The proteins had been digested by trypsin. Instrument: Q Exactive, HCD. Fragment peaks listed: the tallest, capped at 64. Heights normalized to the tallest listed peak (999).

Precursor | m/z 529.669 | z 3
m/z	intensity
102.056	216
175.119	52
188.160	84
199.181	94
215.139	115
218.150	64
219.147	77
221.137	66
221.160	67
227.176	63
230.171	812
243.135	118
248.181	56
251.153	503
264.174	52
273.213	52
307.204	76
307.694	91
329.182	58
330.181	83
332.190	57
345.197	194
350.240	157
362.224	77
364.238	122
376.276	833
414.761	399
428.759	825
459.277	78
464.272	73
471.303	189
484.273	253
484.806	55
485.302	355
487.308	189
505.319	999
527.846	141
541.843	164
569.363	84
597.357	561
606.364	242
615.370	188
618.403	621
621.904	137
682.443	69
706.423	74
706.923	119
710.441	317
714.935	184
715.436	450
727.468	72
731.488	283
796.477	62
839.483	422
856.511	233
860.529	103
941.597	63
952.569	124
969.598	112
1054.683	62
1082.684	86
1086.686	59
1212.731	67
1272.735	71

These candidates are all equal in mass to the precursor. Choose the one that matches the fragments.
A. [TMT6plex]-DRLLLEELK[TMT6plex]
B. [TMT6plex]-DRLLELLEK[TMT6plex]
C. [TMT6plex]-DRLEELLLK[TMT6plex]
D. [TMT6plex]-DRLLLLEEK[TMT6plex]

Option B.

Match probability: 99%
Labelled peaks: 505.32 is y2; 376.28 is y1; 428.76 is b5++; 230.17 is whole tag; 618.40 is y3; 597.36 is b3-NH3; 251.15 is b2++; 839.48 is b5-NH3; 485.30 is b6++; 710.44 is b4-NH3; 731.49 is y4; 484.27 is b2-NH3; 606.36 is b8++; 856.51 is b5; 102.06 is imm E; 345.20 is b1; 487.31 is y6++; 541.84 is b7++; 621.90 is y8++; 952.57 is b6-NH3; 364.24 is b4++; 243.14 is internal LE; 215.14 is internal LE-CO; 969.60 is b6; 860.53 is y5; 199.18 is internal LL-CO; 307.69 is b3++; 1082.68 is b7; 727.47 is b4; 941.60 is a6; 227.18 is internal LL; 1054.68 is a7